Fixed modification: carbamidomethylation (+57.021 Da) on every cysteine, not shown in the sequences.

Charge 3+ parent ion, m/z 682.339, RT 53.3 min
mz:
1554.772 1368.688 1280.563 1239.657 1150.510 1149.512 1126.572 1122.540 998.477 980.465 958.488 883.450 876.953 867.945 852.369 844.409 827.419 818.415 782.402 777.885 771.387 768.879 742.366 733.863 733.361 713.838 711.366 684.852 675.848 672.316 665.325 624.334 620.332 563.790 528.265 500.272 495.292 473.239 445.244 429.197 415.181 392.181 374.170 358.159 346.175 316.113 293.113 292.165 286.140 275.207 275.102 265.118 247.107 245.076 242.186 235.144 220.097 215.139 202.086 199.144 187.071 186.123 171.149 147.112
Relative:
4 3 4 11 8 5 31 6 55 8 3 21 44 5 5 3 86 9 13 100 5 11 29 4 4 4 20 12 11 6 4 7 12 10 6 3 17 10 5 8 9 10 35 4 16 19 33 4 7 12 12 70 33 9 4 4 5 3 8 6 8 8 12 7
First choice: EYVVADELKDTASEGYKK
Match confidence: very strong, 99%
Calculated mass: 2044.0001 Da; Share of listed intensity explained: 85%; Bond coverage: 16 of 17; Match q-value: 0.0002; Protein's organism: Segatella baroniae; Observed mass: 2043.995 Da
Ions assigned:
- y1, 147.112
- internal VV-CO, 171.149
- internal AD, 187.071
- internal VV, 199.144
- internal LK, 242.186
- internal DE, 245.076
- a2, 265.118
- b2-H2O, 275.102
- y2, 275.207
- internal VAD, 286.140
- internal YK, 292.165
- b2, 293.113
- internal ADE, 316.113
- internal DEL, 358.159
- b3-H2O, 374.170
- b3, 392.181
- internal VADE, 415.181
- internal ADEL, 429.197
- b4-H2O, 473.239
- y4, 495.292
- y10 2+, 563.790
- y11 2+, 620.332
- y5, 624.334
- y12-H2O 2+, 675.848
- y12 2+, 684.852
- y6, 711.366
- y13-H2O 2+, 733.361
- y13-H2O 2+ isotope, 733.863
- y13 2+, 742.366
- y14-H2O 2+, 768.879
- y14 2+, 777.885
- y7, 782.402
- y15-H2O 2+, 818.415
- y15 2+, 827.419
- y16-H2O 2+, 867.945
- y16 2+, 876.953
- y8, 883.450
- y17 2+, 958.488
- y9-H2O, 980.465
- y9, 998.477
- y10, 1126.572
- y11, 1239.657
- y12, 1368.688
- y14, 1554.772

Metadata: Sample origin: Segatella baroniae B14. The sample: strain: B14; material: cells; medium: M2-B. Enzyme used for proteolysis: trypsin. For these measurements the instrument was Q Exactive HF and fragmentation was done by HCD.